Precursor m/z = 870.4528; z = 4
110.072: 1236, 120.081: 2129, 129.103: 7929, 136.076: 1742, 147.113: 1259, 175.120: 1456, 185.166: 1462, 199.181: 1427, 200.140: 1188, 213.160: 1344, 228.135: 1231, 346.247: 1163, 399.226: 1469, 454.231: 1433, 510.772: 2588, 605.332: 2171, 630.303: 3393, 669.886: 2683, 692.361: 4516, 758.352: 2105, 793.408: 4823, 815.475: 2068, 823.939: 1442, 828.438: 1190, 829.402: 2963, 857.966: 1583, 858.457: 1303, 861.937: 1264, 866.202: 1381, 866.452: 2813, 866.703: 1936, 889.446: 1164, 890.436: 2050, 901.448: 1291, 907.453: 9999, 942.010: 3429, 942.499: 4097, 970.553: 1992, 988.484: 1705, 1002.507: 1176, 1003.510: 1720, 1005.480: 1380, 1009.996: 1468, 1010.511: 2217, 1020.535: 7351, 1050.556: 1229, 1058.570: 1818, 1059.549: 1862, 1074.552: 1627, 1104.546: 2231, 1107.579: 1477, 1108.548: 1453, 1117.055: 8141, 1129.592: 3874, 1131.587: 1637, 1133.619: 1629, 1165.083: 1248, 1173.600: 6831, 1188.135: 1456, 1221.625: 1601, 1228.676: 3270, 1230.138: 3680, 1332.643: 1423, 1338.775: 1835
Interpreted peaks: y_1 +K at 147.113; y_3 +KA at 346.247; y_6 +SGD at 605.332; y_7 +S at 692.361; y_8 +T at 793.408; y_9 +N at 907.453; y_9++ at 454.231; y_10 +I at 1020.535; y_10++ at 510.772; y_11 +I at 1133.619; y_16++ at 823.939; y_21++ at 1131.587; y_22++ +L at 1188.135; b_9 at 1005.480; b_10 +V at 1104.546; b_12 +LD at 1332.643; b_18++ at 1009.996; b_19++ +V at 1059.549; b_20++ +D at 1117.055; b_21++ +L at 1173.600; b_22++ +I at 1230.138; y_1-H2O at 129.103; y_2-H2O at 200.140; y_9-H2O at 889.446; y_9-NH3 at 890.436; y_10-NH3 at 1003.510; b_20-NH3++ at 1108.548; b_21-NH3++ at 1165.083; b_22-NH3++ at 1221.625; precursor-NH3++++ at 866.202; internal-VL-CO at 185.166; internal-VL at 213.160; internal-IN at 228.135; precursor-NH3++++ M+1 at 866.452; precursor-NH3++++ M+2 at 866.703
Shortlist:
1) KISESMQNSVLDLMQKGEVDLIINTSSGDKAK	50%
2) KISESMQNSVLDLMQKGEVDLLINTSSGDKAK	50%
These differ only by I and L, which have the same mass.

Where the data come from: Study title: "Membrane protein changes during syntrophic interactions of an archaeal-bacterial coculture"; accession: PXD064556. Species in the dataset: Nitratidesulfovibrio vulgaris str. Hildenborough and Methanococcus maripaludis S2. Experimental condition: material: whole cells; medium: CCMA medium, anaerobic, 37 °C; time: stationary phase. The digestion used trypsin. Mass spectrometer: Orbitrap Exploris 480. Fragmentation method: HCD.